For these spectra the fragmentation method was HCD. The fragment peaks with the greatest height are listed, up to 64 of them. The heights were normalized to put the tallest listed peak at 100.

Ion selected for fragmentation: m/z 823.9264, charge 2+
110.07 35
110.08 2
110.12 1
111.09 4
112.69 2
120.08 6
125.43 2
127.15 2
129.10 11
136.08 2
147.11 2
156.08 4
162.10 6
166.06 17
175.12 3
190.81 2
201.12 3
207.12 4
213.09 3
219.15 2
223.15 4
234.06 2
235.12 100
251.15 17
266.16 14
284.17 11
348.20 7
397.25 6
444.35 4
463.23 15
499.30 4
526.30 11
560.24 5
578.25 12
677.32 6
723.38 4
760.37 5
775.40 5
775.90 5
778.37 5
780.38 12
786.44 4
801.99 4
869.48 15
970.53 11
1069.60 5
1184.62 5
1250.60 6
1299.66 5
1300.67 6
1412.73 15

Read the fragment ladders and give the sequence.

The 2+ precursor ion, m/z 823.9264, has neutral mass 1645.838 Da.

The y ladder begins at 19.018 (water plus a proton) and is read from the C-terminus:
y1 147.11: +128.09 = K
y2 284.17: +137.06 = H
y3 397.25: +113.08 = L/I
y4 526.30: +129.05 = E
y? 869.48: +343.18 = a gap (residues unknown)
y? 970.53: +101.05 = T
y? 1069.60: +99.07 = V
y? 1184.62: +115.02 = D
y? 1412.73: +228.11 = a gap that fits D + L/I, or E + V, or M + P (order open)
The whole peptide (MH+) lies 234.12 above the last y ion, matching a gap that fits A + Y, or F + S, or H + P (order open)

Beginning at a proton (1.007), read the b ions from the N-terminus:
b2 235.12: +234.11 = a gap that fits A + Y, or F + S, or H + P (order open)
b3 348.20: +113.08 = L/I
b4 463.23: +115.03 = D
b5 578.25: +115.02 = D
b6 677.32: +99.07 = V
b7 778.37: +101.05 = T
b? 1250.60: +472.23 = a gap (residues unknown)
Step from the last b ion to MH+ less water: 378.23 = a gap (residues unknown)

So far the sequence reads (234.11 Da)LDDVT(343.18 Da)ELHK, with masses in place of the unread parts. L is written for L/I.

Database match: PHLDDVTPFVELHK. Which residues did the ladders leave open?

PH weighs 234.112, for the gap of 234.11.
PFV weighs 343.190, for the gap of 343.18.
Calculated mass 1645.846 Da; observed 1645.838 Da.

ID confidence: 99%
Assigned peaks:
immonium H 110.07
immonium F 120.08
y_1-18 129.10
y_1 147.11
int VT 201.12
a_2 207.12
int HL-28 223.15
b_2 235.12
int HL 251.15
y_2-18 266.16
y_2 284.17
b_3 348.20
y_3 397.25
b_4 463.23
y_4 526.30
b_5-18 560.24
b_5 578.25
b_6 677.32
int PFVELH 723.38
y_13(2+) 775.40
y_13(2+) iso1 775.90
b_7 778.37
y_7 869.48
y_8 970.53
y_9 1069.60
y_10 1184.62
b_11 1250.60
y_12 1412.73